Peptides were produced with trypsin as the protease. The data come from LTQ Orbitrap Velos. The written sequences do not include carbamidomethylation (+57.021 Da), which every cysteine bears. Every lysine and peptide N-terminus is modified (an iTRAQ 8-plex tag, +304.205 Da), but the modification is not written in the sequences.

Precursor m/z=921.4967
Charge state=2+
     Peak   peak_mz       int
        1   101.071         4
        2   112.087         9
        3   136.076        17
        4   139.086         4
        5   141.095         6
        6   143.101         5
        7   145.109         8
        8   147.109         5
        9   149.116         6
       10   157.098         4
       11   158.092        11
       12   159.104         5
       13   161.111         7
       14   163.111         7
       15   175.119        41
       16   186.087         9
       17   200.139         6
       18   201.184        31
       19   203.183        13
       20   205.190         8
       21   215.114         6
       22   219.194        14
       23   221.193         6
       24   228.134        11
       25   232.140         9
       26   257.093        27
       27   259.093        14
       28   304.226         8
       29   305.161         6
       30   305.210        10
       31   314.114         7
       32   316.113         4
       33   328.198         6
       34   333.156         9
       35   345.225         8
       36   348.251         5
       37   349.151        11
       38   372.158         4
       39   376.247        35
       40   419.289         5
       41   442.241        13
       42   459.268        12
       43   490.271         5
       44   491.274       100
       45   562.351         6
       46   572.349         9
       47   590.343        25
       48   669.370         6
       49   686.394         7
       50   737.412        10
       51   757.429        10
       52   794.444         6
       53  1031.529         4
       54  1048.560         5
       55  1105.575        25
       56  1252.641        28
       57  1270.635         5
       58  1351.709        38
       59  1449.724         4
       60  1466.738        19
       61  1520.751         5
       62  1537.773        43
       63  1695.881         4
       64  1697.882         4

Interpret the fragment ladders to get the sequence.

Charge 2+ and m/z 921.4967 put the neutral mass of the precursor at 1840.979 Da.

y series, read from the C-terminus, starting from water plus a proton (19.018):
y1 175.119: +156.101 = R
y2 232.140: +57.021 = G
y3 345.225: +113.085 = L/I
y4 459.268: +114.043 = N
y5 572.349: +113.081 = L/I
y6 686.394: +114.045 = N
y7 757.429: +71.035 = A
y9 1048.560: +291.131 = a mass that would fit Q + Y
y10 1105.575: +57.015 = G
y11 1252.641: +147.066 = F
y12 1351.709: +99.068 = V
y13 1466.738: +115.029 = D
The last y ion falls 375.25 short of MH+, which corresponds to A with the terminal +304.21

b ladder (N-terminus first), start = proton (1.007):
b1 376.247: +375.240 = A with the terminal +304.21
b2 491.274: +115.027 = D
b3 590.343: +99.069 = V
b4 737.412: +147.069 = F
b? 1270.635: +533.223 = an unread stretch

What the steps support is ADVFG[gap 291.131]ANLNLGR; they leave the rest open. Leu and Ile weigh the same, so both are written L.

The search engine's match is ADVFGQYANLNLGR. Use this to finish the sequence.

The gap of 291.131 is QY, calculated 291.122.
The peptide's calculated mass is 1840.974 Da.

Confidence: 99%
Peak assignments: y1 = 175.12, y2 = 232.14, y3 = 345.23, y4 = 459.27, y5 = 572.35, y6 = 686.39, y7 = 757.43, y9 = 1048.56, y10 = 1105.58, y11 = 1252.64, y12 = 1351.71, y13 = 1466.74, b1 = 376.25, b2 = 491.27, b3 = 590.34, b4 = 737.41, b9 = 1270.64, y1-NH3 = 158.09, y2-NH3 = 215.11, y3-NH3 = 328.20, y4-NH3 = 442.24, y6-NH3 = 669.37, y9-NH3 = 1031.53, y13-NH3 = 1449.72, a1 = 348.25, a3 = 562.35, GQ internal = 186.09, NL-CO internal = 200.14, NL internal = 228.13, FGQ internal = 333.16, GQY internal = 349.15, immonium Q = 101.07, immonium R-NH3 = 112.09, immonium Y = 136.08, intact tag = 305.21